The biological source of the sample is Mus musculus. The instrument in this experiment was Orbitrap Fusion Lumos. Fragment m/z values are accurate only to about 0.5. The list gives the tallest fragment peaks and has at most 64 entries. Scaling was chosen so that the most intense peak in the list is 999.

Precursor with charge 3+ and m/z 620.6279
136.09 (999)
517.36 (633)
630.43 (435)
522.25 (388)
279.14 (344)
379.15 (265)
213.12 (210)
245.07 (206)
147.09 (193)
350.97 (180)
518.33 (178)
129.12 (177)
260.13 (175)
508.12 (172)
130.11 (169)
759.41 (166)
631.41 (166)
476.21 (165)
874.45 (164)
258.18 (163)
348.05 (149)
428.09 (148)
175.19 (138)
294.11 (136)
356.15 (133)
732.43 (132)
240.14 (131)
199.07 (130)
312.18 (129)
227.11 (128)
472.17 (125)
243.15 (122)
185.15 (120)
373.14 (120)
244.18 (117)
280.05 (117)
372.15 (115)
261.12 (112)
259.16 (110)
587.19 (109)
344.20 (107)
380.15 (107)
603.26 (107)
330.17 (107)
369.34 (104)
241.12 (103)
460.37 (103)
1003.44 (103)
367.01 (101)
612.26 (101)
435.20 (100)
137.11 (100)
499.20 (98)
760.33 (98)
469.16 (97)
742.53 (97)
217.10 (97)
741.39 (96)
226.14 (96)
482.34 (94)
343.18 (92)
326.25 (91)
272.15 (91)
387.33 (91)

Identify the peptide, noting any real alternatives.
DKS(ph)GFIEEDELGSILK - 99%

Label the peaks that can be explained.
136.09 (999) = ?
517.36 (633) = y5
630.43 (435) = y6
522.25 (388) = ?
279.14 (344) = ?
379.15 (265) = ?
213.12 (210) = ?
245.07 (206) = ?
147.09 (193) = y1
350.97 (180) = ?
518.33 (178) = y5 M+1
129.12 (177) = y1-H2O
260.13 (175) = y2
508.12 (172) = ?
130.11 (169) = ?
759.41 (166) = y7
631.41 (166) = y6 M+1
476.21 (165) = ?
874.45 (164) = y8
258.18 (163) = ?
348.05 (149) = ?
428.09 (148) = ?
175.19 (138) = ?
294.11 (136) = ?
356.15 (133) = ?
732.43 (132) = ?
240.14 (131) = ?
199.07 (130) = ?
312.18 (129) = ?
227.11 (128) = b2-NH3
472.17 (125) = ?
243.15 (122) = y2-NH3
185.15 (120) = ?
373.14 (120) = y3
244.18 (117) = ?
280.05 (117) = ?
372.15 (115) = ?
261.12 (112) = ?
259.16 (110) = ?
587.19 (109) = ?
344.20 (107) = ?
380.15 (107) = ?
603.26 (107) = ?
330.17 (107) = ?
369.34 (104) = ?
241.12 (103) = ?
460.37 (103) = y4
1003.44 (103) = y9 or b9-H3PO4
367.01 (101) = ?
612.26 (101) = ?
435.20 (100) = ?
137.11 (100) = ?
499.20 (98) = ?
760.33 (98) = y7 M+1
469.16 (97) = ?
742.53 (97) = ?
217.10 (97) = ?
741.39 (96) = y7-H2O
226.14 (96) = b2-H2O
482.34 (94) = ?
343.18 (92) = ?
326.25 (91) = ?
272.15 (91) = ?
387.33 (91) = ?